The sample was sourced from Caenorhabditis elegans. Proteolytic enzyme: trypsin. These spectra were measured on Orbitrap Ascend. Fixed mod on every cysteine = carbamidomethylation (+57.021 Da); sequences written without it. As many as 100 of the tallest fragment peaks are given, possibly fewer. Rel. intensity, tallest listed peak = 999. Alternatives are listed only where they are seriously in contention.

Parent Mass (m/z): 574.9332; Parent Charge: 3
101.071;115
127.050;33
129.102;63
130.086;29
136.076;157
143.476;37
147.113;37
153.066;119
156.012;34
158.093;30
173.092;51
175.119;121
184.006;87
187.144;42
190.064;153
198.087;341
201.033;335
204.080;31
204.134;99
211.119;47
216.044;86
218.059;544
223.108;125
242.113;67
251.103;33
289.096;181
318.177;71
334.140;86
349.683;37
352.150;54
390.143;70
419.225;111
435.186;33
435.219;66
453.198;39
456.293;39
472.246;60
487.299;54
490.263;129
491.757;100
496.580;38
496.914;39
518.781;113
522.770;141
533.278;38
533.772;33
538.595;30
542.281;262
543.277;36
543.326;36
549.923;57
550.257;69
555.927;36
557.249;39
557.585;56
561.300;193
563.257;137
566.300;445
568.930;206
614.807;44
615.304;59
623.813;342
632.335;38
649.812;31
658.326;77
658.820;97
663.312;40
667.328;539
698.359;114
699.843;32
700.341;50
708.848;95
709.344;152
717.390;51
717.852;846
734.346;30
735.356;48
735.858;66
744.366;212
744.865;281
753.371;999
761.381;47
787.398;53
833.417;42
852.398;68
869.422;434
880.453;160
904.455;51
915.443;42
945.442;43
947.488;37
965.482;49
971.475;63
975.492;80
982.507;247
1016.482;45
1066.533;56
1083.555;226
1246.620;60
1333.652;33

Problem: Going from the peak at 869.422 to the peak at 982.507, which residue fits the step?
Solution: Difference 113.085, in line with leucine or isoleucine (L/I) (residue mass 113.084).

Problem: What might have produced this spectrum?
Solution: GCATSYTLNGHAATNGK (confident)

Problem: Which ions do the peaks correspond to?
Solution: 147.11 = y1 +K, 204.13 = y2 +G, 318.18 = y3 +N, 419.23 = y4 +T, 490.26 = y5 +A, 561.30 = y6 +A, 698.36 = y7 +H, 349.68 = y7++, 869.42 = y9 +NG, 435.22 = y9++, 982.51 = y10 +L, 491.76 = y10++, 1083.56 = y11 +T, 542.28 = y11++, 1246.62 = y12 +Y, 623.81 = y12++, 1333.65 = y13 +S, 667.33 = y13++, 717.85 = y14++ +T, 753.37 = y15++ +A, 555.93 = y16+++ +C, 218.06 = b2 +GC, 289.10 = b3 +A, 390.14 = b4 +T, 129.10 = y1-H2O, 130.09 = y1-NH3, 852.40 = y9-NH3, 965.48 = y10-NH3, 1066.53 = y11-NH3, 533.28 = y11-H2O++, 533.77 = y11-NH3++, 614.81 = y12-H2O++, 615.30 = y12-NH3++, 658.33 = y13-H2O++, 658.82 = y13-NH3++, 708.85 = y14-H2O++, 709.34 = y14-NH3++, 744.37 = y15-H2O++, 744.87 = y15-NH3++, 190.06 = a2, 568.93 = precursor-H2O+++, 173.09 = AT internal, 223.11 = SY-CO internal, 251.10 = SY internal, 334.14 = TSY-H2O internal, 352.15 = TSY internal, 453.20 = TSYT internal, 136.08 = imm Y